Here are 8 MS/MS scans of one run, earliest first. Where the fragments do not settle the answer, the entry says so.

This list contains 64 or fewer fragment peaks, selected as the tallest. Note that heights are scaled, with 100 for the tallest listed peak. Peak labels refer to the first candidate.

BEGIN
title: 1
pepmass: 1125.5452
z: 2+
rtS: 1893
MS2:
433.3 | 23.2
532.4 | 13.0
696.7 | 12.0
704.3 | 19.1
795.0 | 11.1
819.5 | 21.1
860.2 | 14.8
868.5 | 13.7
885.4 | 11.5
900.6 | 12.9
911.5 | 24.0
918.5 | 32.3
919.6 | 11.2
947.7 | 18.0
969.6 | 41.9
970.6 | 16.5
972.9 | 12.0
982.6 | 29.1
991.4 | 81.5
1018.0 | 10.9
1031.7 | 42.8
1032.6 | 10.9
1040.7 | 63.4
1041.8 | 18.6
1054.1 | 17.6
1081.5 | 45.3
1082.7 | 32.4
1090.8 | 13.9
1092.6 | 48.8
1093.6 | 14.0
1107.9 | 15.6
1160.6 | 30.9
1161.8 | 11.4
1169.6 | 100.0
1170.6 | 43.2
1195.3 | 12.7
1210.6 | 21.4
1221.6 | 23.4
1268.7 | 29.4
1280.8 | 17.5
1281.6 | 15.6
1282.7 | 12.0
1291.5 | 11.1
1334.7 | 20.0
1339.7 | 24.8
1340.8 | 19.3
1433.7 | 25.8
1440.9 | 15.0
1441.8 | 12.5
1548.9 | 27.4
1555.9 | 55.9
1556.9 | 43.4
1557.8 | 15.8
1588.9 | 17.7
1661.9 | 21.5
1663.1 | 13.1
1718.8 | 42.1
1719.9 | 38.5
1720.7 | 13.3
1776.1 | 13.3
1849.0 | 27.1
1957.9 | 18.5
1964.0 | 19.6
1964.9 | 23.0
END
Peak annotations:
m/z 433.3: b4
m/z 532.4: b5
m/z 696.7: y6
m/z 860.2: y16^2
m/z 911.5: b8
m/z 969.6: y9
m/z 970.6: y9 isotope
m/z 982.6: b9
m/z 991.4: y18^2
m/z 1031.7: y19-H2O^2
m/z 1040.7: y10
m/z 1041.8: y10 isotope
m/z 1081.5: b10
m/z 1082.7: b10 isotope
m/z 1169.6: y11
m/z 1170.6: y11 isotope
m/z 1210.6: b11
m/z 1268.7: y12
m/z 1339.7: y13
m/z 1340.8: y13 isotope
m/z 1440.9: y14
m/z 1441.8: y14 isotope
m/z 1555.9: y15
m/z 1556.9: y15 isotope
m/z 1718.8: y16
m/z 1719.9: y16 isotope
m/z 1964.0: y18-NH3
m/z 1964.9: y18-NH3 isotope
Leading candidate: AVVYVYN[+0.9840]TAVEAGSETSDVFK (very likely, 95%)
Modified residues: deamidation on N7; Explained intensity: 60%; Measured neutral mass: 2249.076 Da

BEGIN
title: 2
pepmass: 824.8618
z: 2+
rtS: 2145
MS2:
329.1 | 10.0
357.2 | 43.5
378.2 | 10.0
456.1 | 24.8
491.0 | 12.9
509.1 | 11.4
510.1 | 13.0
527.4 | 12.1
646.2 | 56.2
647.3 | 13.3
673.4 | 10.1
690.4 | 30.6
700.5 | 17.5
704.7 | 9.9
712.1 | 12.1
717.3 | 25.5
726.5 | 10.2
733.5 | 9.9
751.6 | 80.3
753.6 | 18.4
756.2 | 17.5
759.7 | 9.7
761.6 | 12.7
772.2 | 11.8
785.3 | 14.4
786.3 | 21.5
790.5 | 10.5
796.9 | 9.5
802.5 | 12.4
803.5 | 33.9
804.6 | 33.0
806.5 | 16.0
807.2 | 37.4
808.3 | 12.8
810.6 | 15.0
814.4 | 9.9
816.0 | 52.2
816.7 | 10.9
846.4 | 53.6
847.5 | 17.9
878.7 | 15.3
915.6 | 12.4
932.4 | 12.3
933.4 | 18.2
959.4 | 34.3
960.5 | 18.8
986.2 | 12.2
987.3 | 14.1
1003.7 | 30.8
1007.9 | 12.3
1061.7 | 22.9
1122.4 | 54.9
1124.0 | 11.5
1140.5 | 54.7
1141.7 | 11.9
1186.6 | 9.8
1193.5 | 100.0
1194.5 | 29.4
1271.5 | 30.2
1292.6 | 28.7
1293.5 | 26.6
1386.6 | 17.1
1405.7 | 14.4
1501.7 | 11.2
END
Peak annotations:
m/z 357.2: b3
m/z 378.2: y3
m/z 509.1: y4
m/z 527.4: b5
m/z 646.2: y5
m/z 647.3: y5 isotope
m/z 673.4: b6-NH3
m/z 690.4: b6
m/z 717.3: y6
m/z 751.6: b13^2
m/z 803.5: b7
m/z 816.0: prec-H2O^2
m/z 846.4: y7
m/z 847.5: y7 isotope
m/z 932.4: b8
m/z 959.4: y8
m/z 960.5: y8 isotope
m/z 1003.7: b9
m/z 1122.4: y9
m/z 1140.5: b10
m/z 1141.7: b10 isotope
m/z 1193.5: y10
m/z 1194.5: y10 isotope
m/z 1271.5: b11
m/z 1292.6: y11
m/z 1293.5: y11 isotope
m/z 1386.6: b12
m/z 1405.7: y12
m/z 1501.7: b13
Leading candidate: NEIVAYIEAHMN[+0.9840]DE (near certain, 98%)
Modified residues: deamidation on N12; Explained intensity: 64%; Measured neutral mass: 1647.709 Da

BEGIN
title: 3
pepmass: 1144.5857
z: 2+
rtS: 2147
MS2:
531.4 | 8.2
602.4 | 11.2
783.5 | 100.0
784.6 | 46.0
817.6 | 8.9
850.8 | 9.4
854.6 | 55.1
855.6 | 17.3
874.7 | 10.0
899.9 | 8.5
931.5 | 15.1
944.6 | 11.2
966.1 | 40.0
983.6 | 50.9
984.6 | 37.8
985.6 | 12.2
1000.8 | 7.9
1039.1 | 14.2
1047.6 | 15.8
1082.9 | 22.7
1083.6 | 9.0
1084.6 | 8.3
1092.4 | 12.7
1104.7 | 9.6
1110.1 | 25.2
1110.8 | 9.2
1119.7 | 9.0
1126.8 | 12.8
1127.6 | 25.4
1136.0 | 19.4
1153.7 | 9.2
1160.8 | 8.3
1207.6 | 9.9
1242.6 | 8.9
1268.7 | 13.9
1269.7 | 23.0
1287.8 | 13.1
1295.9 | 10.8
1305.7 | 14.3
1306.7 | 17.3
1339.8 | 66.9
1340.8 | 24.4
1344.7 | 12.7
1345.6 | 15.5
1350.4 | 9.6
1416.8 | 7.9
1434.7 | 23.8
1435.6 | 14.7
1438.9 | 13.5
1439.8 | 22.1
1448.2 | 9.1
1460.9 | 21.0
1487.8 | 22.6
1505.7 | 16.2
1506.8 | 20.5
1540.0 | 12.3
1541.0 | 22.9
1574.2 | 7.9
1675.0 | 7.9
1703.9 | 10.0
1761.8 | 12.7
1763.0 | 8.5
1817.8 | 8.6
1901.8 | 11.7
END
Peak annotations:
m/z 783.5: y7
m/z 784.6: y7 isotope
m/z 854.6: y8
m/z 855.6: y8 isotope
m/z 931.5: b8-H2O
m/z 983.6: y9
m/z 984.6: y9 isotope
m/z 1153.7: y11
m/z 1268.7: y12
m/z 1287.8: b12-H2O
m/z 1305.7: b12
m/z 1339.8: y13
m/z 1340.8: y13 isotope
m/z 1416.8: b13-H2O
m/z 1434.7: b13
m/z 1435.6: b13 isotope
m/z 1438.9: y14
m/z 1487.8: b14-H2O
m/z 1505.7: b14
m/z 1540.0: y15
m/z 1901.8: b18
Leading candidate: LLDEN[+0.9840]YTVADAVEAPDAILVR (likely, 80%)
Measured neutral mass: 2287.157 Da

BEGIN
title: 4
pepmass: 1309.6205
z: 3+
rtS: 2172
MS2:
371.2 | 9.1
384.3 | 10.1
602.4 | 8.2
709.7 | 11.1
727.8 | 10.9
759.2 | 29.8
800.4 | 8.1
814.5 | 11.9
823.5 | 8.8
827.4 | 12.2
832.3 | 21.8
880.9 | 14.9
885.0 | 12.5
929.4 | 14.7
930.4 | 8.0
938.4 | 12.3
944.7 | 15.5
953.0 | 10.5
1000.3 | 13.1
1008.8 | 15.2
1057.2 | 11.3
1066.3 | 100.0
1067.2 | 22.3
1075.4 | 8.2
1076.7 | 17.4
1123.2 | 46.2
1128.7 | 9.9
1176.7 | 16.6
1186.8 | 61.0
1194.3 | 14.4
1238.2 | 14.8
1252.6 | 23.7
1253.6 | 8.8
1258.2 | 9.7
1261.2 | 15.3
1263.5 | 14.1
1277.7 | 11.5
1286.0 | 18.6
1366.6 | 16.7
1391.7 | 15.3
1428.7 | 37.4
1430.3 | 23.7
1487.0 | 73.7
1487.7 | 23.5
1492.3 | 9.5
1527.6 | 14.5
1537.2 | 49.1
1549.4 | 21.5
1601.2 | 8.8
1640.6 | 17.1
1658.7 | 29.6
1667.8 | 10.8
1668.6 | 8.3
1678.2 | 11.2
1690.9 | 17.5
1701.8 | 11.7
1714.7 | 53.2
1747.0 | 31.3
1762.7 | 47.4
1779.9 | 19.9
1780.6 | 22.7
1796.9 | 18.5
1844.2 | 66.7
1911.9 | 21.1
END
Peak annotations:
m/z 371.2: b3
m/z 602.4: y12^2
m/z 759.2: y15^2
m/z 823.5: y16^2
m/z 929.4: y10-NH3
m/z 930.4: y10-NH3 isotope
m/z 938.4: b8-NH3
m/z 944.7: y18^2
m/z 1008.8: y19^2
m/z 1057.2: y20-H2O^2
m/z 1066.3: y20^2
m/z 1075.4: y11
m/z 1428.7: y14-NH3
m/z 1487.0: y27^2
m/z 1601.2: y29^2
m/z 1658.7: y30^2
m/z 1762.7: b31^2
m/z 1779.9: b15-NH3
m/z 1796.9: b15
Leading candidate: IQEIQDEVNQDIEELNEELEALQ[+0.9840]KEDGEAVADAAK (toss-up, 55%) / IQEIQDEVNQDIEELN[+0.9840]EELEALQKEDGEAVADAAK (long shot, 5%)
Measured neutral mass: 3925.840 Da

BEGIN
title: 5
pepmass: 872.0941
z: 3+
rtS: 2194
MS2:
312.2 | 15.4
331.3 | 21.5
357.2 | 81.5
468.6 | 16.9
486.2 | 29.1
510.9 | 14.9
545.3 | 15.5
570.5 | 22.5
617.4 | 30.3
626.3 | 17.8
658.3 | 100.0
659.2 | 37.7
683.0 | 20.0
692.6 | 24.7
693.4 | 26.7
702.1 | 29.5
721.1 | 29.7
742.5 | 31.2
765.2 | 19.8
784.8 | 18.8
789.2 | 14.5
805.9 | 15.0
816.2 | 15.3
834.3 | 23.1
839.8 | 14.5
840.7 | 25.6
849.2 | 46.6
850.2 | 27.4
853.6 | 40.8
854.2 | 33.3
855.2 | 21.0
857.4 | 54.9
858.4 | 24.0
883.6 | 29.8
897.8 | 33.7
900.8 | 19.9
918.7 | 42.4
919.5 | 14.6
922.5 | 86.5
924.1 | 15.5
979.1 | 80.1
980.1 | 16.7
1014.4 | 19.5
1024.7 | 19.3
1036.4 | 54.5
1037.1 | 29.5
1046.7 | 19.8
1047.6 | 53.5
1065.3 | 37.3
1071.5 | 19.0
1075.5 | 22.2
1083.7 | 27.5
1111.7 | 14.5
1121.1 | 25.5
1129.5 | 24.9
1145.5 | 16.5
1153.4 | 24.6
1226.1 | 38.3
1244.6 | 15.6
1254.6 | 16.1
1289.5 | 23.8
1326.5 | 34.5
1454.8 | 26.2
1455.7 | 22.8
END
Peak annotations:
m/z 357.2: y3
m/z 486.2: y4
m/z 658.3: y6
m/z 659.2: y6 isotope
m/z 702.1: y12^2
m/z 784.8: b14^2
m/z 839.8: b15-H2O^2
m/z 849.2: b15^2
m/z 857.4: b8
m/z 858.4: b8 isotope
m/z 918.7: y8
m/z 922.5: b16^2
m/z 979.1: b17^2
m/z 1036.4: b18^2 or y18^2
m/z 1047.6: y9
m/z 1065.3: b19^2
m/z 1071.5: y19^2
m/z 1129.5: b20^2
m/z 1289.5: y11
m/z 1454.8: b13
m/z 1455.7: b13 isotope
Leading candidate: TLEEAPDTPEEIEIEFLN[+0.9840]GEPIK (very likely, 95%)
Modified residues: deamidation on N18; Explained intensity: 48%; Measured neutral mass: 2613.260 Da

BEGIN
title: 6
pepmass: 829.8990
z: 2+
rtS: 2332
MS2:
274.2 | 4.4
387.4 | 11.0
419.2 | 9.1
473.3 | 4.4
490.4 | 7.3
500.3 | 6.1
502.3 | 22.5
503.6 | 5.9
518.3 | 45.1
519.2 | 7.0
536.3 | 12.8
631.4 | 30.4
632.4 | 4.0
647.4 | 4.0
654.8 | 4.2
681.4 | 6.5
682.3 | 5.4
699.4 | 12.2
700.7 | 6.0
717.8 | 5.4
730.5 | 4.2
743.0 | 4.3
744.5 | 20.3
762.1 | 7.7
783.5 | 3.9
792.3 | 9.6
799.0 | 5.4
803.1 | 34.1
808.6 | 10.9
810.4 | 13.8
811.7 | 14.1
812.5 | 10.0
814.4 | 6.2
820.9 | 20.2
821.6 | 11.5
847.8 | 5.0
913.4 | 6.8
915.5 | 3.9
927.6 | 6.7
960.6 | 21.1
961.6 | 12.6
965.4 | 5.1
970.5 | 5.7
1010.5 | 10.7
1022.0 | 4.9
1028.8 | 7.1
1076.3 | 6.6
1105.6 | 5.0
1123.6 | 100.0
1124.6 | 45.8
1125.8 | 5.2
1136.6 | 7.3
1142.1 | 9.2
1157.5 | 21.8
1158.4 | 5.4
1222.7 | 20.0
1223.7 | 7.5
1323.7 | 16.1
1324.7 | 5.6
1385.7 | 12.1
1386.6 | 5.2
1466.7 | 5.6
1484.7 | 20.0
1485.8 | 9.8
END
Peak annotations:
m/z 274.2: y2
m/z 387.4: y3
m/z 419.2: b4-H2O
m/z 502.3: y4
m/z 518.3: b5-H2O
m/z 536.3: b5
m/z 631.4: y5
m/z 632.4: y5 isotope
m/z 681.4: b6-H2O
m/z 699.4: b6
m/z 744.5: y6
m/z 810.4: b7-H2O
m/z 814.4: y7-NH3
m/z 820.9: prec-H2O^2
m/z 915.5: b8
m/z 960.6: y8
m/z 961.6: y8 isotope
m/z 1010.5: b9-H2O
m/z 1105.6: y9-H2O
m/z 1123.6: y9
m/z 1124.6: y9 isotope
m/z 1157.5: b10
m/z 1158.4: b10 isotope
m/z 1222.7: y10
m/z 1223.7: y10 isotope
m/z 1323.7: y11
m/z 1324.7: y11 isotope
m/z 1385.7: b12
m/z 1386.6: b12 isotope
m/z 1466.7: b13-H2O
m/z 1484.7: b13
m/z 1485.8: b13 isotope
Leading candidate: N[+0.9840]GYTVYESIEDLVR (very likely, 95%)
Modified residues: deamidation on N1; Explained intensity: 69%; Measured neutral mass: 1657.783 Da

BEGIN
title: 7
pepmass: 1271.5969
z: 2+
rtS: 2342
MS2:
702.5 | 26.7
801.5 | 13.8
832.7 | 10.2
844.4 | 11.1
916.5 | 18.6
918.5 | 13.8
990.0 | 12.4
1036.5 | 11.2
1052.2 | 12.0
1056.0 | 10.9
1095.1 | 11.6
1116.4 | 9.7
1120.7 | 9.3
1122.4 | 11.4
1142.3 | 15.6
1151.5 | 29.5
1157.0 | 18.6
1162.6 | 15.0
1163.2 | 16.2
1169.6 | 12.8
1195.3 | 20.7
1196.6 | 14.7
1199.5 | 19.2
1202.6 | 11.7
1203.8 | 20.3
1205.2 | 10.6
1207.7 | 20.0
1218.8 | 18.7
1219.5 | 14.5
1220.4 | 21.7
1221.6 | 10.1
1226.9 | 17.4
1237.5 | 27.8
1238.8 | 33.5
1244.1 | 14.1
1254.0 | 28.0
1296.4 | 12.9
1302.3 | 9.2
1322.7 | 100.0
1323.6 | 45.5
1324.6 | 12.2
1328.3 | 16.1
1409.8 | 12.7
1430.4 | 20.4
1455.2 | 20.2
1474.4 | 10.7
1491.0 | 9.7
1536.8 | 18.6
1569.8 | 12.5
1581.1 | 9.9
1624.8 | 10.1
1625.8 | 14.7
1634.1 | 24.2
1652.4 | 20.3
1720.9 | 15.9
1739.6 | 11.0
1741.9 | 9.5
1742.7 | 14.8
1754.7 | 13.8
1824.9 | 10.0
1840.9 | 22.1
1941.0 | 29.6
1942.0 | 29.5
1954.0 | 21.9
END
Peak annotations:
m/z 702.5: y6
m/z 801.5: y7
m/z 916.5: y8
m/z 918.5: b9
m/z 1120.7: b11
m/z 1207.7: y11
m/z 1322.7: y12
m/z 1323.6: y12 isotope
m/z 1536.8: y14
m/z 1625.8: b16
m/z 1754.7: y16
m/z 1941.0: y18
m/z 1942.0: y18 isotope
Leading candidate: SGVMLIGEMSDVN[+0.9840]GSFDVLIDDAR with an M+1 precursor (likely, 75%)
Measured neutral mass: 2541.179 Da (M+1 peak)

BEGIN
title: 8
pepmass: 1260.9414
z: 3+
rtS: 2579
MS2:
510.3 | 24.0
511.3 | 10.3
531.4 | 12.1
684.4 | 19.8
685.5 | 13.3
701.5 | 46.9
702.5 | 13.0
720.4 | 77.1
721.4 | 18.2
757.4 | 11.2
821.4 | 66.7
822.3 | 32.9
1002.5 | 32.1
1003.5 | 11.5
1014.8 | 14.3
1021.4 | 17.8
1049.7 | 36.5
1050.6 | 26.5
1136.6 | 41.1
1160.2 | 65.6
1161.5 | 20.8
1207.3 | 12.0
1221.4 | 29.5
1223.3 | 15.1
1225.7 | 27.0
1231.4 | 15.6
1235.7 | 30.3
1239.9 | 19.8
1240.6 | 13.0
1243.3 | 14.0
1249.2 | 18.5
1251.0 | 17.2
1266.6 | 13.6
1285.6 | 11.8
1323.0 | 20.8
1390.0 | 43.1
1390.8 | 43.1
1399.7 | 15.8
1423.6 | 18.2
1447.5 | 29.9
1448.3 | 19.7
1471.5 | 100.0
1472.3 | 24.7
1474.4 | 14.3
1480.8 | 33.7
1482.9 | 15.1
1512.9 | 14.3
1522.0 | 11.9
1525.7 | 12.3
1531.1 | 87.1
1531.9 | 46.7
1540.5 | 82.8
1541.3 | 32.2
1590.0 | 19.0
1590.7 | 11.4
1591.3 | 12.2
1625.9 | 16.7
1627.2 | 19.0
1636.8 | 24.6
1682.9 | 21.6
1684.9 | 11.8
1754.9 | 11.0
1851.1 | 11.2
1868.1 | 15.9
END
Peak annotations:
m/z 510.3: y4
m/z 511.3: y4 isotope
m/z 531.4: b5
m/z 684.4: b7-NH3
m/z 701.5: b7
m/z 702.5: b7 isotope
m/z 720.4: y6
m/z 721.4: y6 isotope
m/z 821.4: y7
m/z 822.3: y7 isotope
m/z 1002.5: b10
m/z 1003.5: b10 isotope
m/z 1021.4: y9
m/z 1049.7: y19^2
m/z 1136.6: y10
m/z 1266.6: b25^2
m/z 1285.6: b13
m/z 1323.0: b26^2
m/z 1390.0: y26^2
m/z 1399.7: b14
m/z 1423.6: b28^2
m/z 1447.5: y27^2
m/z 1471.5: b29-H2O^2
m/z 1482.9: y28^2
m/z 1531.1: b30^2
m/z 1540.5: y29^2
m/z 1590.0: y30^2
m/z 1682.9: b17
Leading candidate: GFNVLAVDADPDANLGLALGMSEEMIDSITPISEM[+15.9949]K with an M+1 precursor (toss-up, 50%) / GFNVLAVDADPDAN[+0.9840]LGLALGMSEEMIDSITPISEM[+15.9949]K (toss-up, 40%)
Measured neutral mass: 3779.802 Da (M+1 peak)

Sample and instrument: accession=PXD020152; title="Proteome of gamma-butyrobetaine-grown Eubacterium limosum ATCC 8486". Organism: Eubacterium limosum. Proteome of Eubacterium limosum grown on gamma-butyrobetaine to identify enzymes for its demethylation. Four biological replicate cultures were analyzed; comparison to lactate-grown cells comes from earlier datasets. Recorded for this sample: strain: ATCC 8486; genome: CP019962.1; material: cells; treatment: gamma-butyrobetaine as growth substrate; dose: 50 mM; medium: defined anaerobic low salt medium. The protease here was trypsin. Spectra from Orbitrap Fusion. The fragment scans are low resolution (about ±0.5 m/z).